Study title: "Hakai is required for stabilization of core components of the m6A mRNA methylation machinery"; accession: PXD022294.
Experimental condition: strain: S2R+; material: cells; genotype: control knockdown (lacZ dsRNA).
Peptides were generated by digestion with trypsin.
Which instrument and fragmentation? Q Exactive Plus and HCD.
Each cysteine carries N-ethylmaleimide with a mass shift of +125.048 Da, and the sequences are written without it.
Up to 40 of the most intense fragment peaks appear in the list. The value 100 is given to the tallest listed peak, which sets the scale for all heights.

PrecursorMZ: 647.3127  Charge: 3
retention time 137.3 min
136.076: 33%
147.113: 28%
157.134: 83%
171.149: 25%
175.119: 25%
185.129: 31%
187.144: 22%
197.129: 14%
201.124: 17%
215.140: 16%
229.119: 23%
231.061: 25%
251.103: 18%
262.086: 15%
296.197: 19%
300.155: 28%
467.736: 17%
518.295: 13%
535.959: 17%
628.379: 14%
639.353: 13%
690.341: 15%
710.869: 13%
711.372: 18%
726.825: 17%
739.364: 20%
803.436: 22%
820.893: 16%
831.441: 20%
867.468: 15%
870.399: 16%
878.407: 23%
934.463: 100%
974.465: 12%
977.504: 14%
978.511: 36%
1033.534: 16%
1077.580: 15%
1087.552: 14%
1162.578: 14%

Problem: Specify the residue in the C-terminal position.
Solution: K, lysine.

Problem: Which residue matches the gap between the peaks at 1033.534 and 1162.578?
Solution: Between the peaks lies a gap of 129.044, matching glutamate (E), for which the residue mass is 129.043.

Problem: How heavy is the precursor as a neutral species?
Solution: The neutral mass is 1938.916 Da, from (m/z − 1.00728) × 3.

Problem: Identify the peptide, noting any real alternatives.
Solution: ALDYSEVEVPFGDKDQK (prob. 99%)

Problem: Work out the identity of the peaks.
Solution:
y1: 147.113
y4: 518.295
y6: 690.341
y8: 934.463
y8^2: 467.736
y9: 1033.534
y10: 1162.578
y13^2: 739.364
y14^2: 820.893
y15^2: 878.407
b2: 185.129
b3: 300.155
a2: 157.134
VP internal: 197.129
LD-CO internal: 201.124
LD internal: 229.119
YS internal: 251.103
immonium Y: 136.076

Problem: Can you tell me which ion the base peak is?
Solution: Identity of m/z 934.463: y8 - the last 8 residues (PFGDKDQK), charge 1+.

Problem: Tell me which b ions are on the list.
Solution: b2 and b3.

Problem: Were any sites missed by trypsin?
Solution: 1 in total, after K14.